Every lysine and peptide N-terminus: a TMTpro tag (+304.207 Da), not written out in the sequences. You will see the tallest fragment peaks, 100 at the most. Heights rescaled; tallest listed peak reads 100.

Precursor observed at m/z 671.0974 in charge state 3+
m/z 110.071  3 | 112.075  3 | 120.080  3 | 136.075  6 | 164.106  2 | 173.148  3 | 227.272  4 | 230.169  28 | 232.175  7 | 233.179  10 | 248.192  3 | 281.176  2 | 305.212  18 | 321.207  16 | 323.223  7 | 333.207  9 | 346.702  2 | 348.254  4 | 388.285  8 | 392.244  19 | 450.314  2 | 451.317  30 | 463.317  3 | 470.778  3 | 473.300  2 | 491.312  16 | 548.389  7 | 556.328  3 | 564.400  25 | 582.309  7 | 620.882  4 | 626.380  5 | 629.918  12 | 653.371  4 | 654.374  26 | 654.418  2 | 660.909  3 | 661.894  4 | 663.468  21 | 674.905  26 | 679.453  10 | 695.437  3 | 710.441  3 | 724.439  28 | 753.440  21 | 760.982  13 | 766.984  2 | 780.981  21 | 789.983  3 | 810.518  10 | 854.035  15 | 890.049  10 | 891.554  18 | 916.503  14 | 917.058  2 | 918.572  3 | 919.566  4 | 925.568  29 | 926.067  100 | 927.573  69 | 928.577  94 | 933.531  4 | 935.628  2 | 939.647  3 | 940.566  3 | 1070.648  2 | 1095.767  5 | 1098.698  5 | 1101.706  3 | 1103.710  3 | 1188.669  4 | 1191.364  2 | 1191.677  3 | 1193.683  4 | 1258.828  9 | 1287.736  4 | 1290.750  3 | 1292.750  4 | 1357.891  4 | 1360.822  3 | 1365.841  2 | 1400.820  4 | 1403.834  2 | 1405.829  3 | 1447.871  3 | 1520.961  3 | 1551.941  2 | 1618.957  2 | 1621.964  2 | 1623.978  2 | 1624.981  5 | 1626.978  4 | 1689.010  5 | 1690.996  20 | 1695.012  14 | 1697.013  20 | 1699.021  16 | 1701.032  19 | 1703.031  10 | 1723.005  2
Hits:
  SVYVYKVLK	almost certain, 99%
Modifications: only the fixed ones | Theoretical neutral mass: 2010.2699 Da | Explained intensity: 34% | Backbone bonds with an ion: 8 of 8 | Measured neutral mass: 2010.270 Da
Interpreted peaks: 136.075 (Imm-Y); 305.212 (tag ion); 392.244 (b1); 451.317 (y1); 463.317 (a2); 473.300 (b2-H2O); 491.312 (b2); 548.389 (y4^2); 564.400 (y2); 626.380 (a3); 629.918 (y5^2); 654.374 (b3); 663.468 (y3); 674.905 (b6^2); 679.453 (y6^2); 695.437 (VYK internal); 724.439 (b7^2); 753.440 (b4); 760.982 (y7^2); 780.981 (b8^2); 810.518 (y8^2); 916.503 (b5); 1095.767 (y4); 1258.828 (y5); 1357.891 (y6); 1447.871 (b7); 1520.961 (y7)

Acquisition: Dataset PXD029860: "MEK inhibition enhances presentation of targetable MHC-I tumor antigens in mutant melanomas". Sample origin: Homo sapiens. Recorded for this sample: strain: SK-MEL-28; material: melanoma cells. The enzyme used for digestion was trypsin. Which instrument and fragmentation? Orbitrap Exploris 480 and HCD.